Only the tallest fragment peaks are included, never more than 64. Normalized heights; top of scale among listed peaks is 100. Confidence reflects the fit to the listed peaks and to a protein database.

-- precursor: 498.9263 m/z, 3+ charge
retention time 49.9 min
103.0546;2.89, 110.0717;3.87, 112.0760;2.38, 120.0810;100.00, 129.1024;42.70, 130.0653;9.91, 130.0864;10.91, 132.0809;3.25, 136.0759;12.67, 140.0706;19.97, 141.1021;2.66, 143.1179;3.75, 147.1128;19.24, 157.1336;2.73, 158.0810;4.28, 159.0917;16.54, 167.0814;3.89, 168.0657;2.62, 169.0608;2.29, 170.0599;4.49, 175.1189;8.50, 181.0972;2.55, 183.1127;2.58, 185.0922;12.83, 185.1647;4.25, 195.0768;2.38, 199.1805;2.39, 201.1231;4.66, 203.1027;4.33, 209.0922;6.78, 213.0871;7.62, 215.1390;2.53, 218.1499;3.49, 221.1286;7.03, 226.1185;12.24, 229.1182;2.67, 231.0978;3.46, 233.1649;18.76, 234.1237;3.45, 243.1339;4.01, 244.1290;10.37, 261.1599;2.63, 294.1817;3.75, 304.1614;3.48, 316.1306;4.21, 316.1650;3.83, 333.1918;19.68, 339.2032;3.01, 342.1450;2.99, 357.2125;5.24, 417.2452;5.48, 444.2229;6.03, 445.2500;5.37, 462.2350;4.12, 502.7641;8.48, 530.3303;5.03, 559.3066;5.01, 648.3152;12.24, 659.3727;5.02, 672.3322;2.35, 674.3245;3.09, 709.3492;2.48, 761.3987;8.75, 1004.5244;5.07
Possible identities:
1. ETFIDKIWEWK (very high)
Molecular formula: C73H103N15O19
Error: +1.1 ppm
Source protein: Valine--tRNA ligase (valS, B6EMT0)
Measured neutral mass: 1493.757 Da
Residues the ladder does not order: E1-T2
Peaks accounted for: 120.0810: imm(F); 129.1024: y1-H2O; 130.0864: y1-NH3; 147.1128: y1; 159.0917: imm(W); 201.1231: internal ID-CO; 203.1027: a2; 213.0871: b2-H2O; 229.1182: internal ID; 231.0978: b2; 233.1649: internal FI-CO; 244.1290: internal DK; 261.1599: internal FI; 316.1306: internal WE; 316.1650: y2-NH3; 333.1918: y2; 357.2125: internal IDK; 444.2229: y3-H2O; 445.2500: y6²⁺; 462.2350: y3; 502.7641: y7²⁺; 559.3066: y8²⁺; 648.3152: y4; 761.3987: y5; 1004.5244: y7

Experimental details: The sample was taken from Aliivibrio salmonicida LFI1238. Cleavage enzyme: trypsin. MS instrument: Q Exactive | fragmentation: HCD.